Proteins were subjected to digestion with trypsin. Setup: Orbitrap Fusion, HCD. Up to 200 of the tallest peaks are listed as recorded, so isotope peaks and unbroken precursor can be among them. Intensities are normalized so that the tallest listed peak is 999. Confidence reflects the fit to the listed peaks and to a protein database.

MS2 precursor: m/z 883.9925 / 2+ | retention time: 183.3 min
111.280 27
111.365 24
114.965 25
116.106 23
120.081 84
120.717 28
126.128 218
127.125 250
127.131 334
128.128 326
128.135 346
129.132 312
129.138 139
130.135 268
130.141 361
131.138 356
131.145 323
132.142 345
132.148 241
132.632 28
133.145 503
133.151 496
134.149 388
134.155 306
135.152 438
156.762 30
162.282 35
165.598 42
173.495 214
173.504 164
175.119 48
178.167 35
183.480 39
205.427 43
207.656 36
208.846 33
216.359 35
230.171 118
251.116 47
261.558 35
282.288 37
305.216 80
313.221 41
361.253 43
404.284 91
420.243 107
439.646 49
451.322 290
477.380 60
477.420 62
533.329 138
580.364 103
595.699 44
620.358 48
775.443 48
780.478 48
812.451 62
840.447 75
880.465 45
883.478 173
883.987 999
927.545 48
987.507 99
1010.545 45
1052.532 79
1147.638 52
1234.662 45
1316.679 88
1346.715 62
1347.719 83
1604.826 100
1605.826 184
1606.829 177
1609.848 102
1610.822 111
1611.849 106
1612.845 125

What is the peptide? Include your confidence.
  [TMTpro]-VESGYFSLEK[TMTpro], very high, 99%

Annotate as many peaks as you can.
m/z 451.322: y1
m/z 580.364: y2
m/z 780.478: y4
m/z 927.545: y5
m/z 1147.638: y7
m/z 1234.662: y8
m/z 404.284: b1
m/z 533.329: b2
m/z 620.358: b3
m/z 840.447: b5
m/z 987.507: b6
m/z 1316.679: b9
m/z 812.451: a5
m/z 120.081: Imm-F
m/z 305.216: whole tag
m/z 126.128: reporter
m/z 127.125: reporter
m/z 127.131: reporter
m/z 128.128: reporter
m/z 128.135: reporter
m/z 129.132: reporter
m/z 129.138: reporter
m/z 130.135: reporter
m/z 130.141: reporter
m/z 131.138: reporter
m/z 131.145: reporter
m/z 132.142: reporter
m/z 132.148: reporter
m/z 133.145: reporter
m/z 133.151: reporter
m/z 134.149: reporter
m/z 134.155: reporter
m/z 135.152: reporter

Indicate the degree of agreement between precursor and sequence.
Calculation gives m/z 883.9946, hence an error of -2.4 ppm.

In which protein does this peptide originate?
Myosin phosphatase Rho-interacting protein (Mprip, P97434), residues 264 to 273 (not unique: other genes encoding it, 1).